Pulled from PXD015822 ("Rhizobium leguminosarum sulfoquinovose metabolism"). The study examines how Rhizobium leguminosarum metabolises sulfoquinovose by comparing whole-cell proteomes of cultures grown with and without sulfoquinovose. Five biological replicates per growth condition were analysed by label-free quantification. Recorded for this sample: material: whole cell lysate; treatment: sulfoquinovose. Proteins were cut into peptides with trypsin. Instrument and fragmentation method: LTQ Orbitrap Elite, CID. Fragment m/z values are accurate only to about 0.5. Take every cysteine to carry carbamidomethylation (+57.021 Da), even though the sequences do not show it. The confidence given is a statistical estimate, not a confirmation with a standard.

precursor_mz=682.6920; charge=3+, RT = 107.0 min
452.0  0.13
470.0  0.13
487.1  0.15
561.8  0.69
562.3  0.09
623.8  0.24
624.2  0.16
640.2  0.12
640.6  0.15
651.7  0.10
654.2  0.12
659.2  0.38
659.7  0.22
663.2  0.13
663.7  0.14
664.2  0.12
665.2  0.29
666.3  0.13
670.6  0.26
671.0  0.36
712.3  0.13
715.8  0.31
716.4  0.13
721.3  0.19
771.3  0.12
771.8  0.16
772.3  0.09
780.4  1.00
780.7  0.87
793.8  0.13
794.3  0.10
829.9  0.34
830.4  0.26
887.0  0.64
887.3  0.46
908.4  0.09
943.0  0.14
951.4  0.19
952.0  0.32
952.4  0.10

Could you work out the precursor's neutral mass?
2045.054 Da [(m/z − 1.00728) × 3].

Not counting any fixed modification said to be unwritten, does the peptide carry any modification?
No, none.

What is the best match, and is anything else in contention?
GSENVELAHQFINFILSK
Estimated probability: 0.99
Alternatives: none close

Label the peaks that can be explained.
487.1 [b5]; 623.8 [y10++]; 659.2 [y11++]; 663.2 [b12++]; 715.8 [y12++]; 721.3 [y6]; 780.4 [y13++]; 793.8 [b14++]; 829.9 [y14++]; 887.0 [y15++]; 952.0 [y16++]